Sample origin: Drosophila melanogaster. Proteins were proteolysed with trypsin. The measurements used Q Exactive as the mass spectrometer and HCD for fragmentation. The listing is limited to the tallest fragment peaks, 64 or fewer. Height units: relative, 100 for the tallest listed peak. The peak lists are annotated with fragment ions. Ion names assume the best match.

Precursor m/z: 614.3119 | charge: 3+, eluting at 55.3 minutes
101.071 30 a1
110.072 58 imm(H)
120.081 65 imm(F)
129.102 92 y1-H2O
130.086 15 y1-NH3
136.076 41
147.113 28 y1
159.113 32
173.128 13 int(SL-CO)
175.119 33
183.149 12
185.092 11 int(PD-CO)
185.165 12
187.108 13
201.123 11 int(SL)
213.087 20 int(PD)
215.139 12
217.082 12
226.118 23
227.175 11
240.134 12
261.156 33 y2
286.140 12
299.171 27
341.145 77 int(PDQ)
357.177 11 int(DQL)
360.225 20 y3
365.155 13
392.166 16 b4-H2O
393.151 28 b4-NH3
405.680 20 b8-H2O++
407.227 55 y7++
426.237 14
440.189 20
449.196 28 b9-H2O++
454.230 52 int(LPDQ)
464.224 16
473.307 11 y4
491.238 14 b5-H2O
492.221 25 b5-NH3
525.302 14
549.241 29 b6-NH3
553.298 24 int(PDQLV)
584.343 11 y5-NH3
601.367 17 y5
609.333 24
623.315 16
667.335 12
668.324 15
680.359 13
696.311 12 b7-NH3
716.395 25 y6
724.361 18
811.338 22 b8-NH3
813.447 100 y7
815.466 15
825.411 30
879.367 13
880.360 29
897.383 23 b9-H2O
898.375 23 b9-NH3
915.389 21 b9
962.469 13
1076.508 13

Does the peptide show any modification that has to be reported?
Nope.

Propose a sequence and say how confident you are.
QSGHVGFDSLPDQLVNK (confident, 99%)

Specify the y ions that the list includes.
y1, y2, y3, y4, y5, y6 and y7.

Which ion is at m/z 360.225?
The m/z 360.225 peak is y3, meaning the last 3 residues (VNK), charge 1+.

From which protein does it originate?
Septin-2 (Septin2, P54359), residues 20 to 36.